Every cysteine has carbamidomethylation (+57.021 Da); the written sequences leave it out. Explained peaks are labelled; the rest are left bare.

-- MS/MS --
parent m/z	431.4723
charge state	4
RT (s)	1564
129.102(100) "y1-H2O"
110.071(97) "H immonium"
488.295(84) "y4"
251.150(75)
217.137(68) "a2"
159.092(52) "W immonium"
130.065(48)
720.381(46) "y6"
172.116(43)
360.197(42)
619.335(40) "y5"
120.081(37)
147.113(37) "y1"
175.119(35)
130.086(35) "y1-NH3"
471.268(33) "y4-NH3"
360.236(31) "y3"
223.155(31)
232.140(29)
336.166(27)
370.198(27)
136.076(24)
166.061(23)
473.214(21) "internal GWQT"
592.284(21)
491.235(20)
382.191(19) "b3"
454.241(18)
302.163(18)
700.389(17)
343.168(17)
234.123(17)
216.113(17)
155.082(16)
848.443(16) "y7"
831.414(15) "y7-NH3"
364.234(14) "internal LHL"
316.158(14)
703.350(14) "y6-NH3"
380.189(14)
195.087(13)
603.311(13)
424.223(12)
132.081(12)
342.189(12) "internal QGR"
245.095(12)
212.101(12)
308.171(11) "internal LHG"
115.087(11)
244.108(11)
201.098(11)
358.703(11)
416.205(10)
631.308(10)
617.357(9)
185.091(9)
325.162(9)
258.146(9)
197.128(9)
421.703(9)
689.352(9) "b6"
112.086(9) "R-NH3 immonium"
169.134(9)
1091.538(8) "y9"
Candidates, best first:
- MLHLHGWQTMQGRK 0.99
Modified residues: none | Matched intensity: 48% | Bond coverage: 9 of 13 | Measured neutral mass: 1721.860 Da | Stretches of unproven order: M1-H3, L4-H5, G12-R13

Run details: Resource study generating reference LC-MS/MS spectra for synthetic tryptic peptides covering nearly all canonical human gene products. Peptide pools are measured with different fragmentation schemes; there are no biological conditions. Experimental condition: run type: standard. The spectra were recorded with HCD fragmentation. No biological sample was used; the peptides were synthesised.